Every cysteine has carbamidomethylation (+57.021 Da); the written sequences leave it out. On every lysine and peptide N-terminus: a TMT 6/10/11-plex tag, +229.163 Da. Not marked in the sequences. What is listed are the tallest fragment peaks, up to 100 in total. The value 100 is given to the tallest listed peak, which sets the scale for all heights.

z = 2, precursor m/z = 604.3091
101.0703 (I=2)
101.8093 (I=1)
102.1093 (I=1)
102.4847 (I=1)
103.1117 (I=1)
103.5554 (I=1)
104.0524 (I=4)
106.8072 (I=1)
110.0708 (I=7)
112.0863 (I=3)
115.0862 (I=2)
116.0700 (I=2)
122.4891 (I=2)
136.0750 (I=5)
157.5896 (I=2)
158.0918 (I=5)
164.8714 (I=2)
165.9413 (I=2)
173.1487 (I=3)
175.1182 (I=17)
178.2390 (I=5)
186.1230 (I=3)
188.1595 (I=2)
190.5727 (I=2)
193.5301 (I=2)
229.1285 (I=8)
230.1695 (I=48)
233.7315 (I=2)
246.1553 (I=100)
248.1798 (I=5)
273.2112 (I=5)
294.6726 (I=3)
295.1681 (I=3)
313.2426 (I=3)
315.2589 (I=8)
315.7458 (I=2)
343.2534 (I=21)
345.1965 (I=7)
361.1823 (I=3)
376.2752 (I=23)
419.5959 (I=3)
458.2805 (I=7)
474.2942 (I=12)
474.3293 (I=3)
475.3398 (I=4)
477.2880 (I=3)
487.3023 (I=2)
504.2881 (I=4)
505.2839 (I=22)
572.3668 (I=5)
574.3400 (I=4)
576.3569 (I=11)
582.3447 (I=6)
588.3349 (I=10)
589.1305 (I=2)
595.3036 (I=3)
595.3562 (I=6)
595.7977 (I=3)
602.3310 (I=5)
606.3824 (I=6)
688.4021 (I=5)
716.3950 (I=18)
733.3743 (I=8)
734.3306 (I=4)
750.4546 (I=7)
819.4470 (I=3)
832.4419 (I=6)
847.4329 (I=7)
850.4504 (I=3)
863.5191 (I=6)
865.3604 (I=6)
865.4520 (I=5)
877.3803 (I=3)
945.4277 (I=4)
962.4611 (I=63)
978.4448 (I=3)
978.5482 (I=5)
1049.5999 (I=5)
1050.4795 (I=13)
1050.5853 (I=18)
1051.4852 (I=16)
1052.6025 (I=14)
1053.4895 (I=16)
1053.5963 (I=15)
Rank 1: LMNQMN[Deamidated]AR
Reliability: 0.99
Intensity explained: 51%
Cleavages seen: 7 of 7
Stretches of unproven order: none
Labelled peaks: 175.1182 -> y1 | 246.1553 -> y2 | 361.1823 -> y3 | 734.3306 -> y6 | 865.3604 -> y7 | 343.2534 -> b1 | 474.2942 -> b2 | 588.3349 -> b3 | 716.3950 -> b4 | 847.4329 -> b5 | 962.4611 -> b6 | 158.0918 -> y1-NH3 | 229.1285 -> y2-NH3 | 945.4277 -> b6-NH3 | 315.2589 -> a1 | 688.4021 -> a4 | 595.3036 -> p-H2O^2 | 595.7977 -> p-NH3^2 | 101.0703 -> imm. Q | 104.0524 -> imm. M | 112.0863 -> imm. R-NH3 | 230.1695 -> intact tag

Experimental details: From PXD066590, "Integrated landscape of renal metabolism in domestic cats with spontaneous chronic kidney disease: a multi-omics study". This one is from Felis catus. Sample details: material: kidney cortex. Protein digestion was performed with trypsin. Analysis was carried out on Orbitrap Fusion Lumos.